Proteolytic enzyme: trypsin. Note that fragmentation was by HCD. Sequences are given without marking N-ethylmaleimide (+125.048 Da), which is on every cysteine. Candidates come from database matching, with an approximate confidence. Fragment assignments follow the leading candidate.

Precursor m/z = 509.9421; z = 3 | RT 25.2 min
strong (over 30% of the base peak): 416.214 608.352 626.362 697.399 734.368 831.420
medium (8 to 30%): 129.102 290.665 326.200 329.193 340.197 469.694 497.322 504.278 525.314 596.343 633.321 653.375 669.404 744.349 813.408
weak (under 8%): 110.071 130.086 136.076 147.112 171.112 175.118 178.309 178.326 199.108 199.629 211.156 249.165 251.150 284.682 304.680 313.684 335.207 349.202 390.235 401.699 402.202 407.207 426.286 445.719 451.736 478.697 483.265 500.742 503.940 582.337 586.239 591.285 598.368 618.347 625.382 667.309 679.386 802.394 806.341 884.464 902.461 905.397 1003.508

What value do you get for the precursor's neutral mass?
It is 1526.804 Da, since (m/z − 1.00728) × 3 gives that value.

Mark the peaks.
147.112,y1
390.235,y4
504.278,y5
633.321,y6
734.368,y7
831.420,y8
416.214,y8^2
902.461,y9
451.736,y9^2
1003.508,y10
329.193,b3
525.314,b5
626.362,b6
313.684,b6^2
697.399,b7
349.202,b7^2
129.102,y1-18
130.086,y1-17
813.408,y8-18
407.207,y8-18^2
608.352,b6-18
304.680,b6-18^2
679.386,b7-18
340.197,b7-18^2
497.322,a5
598.368,a6
669.404,a7
503.940,prec-18^3
171.112,int PT-28
199.108,int PT

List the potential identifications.
TRAPVTAPTENGSVK (very strong, 99%)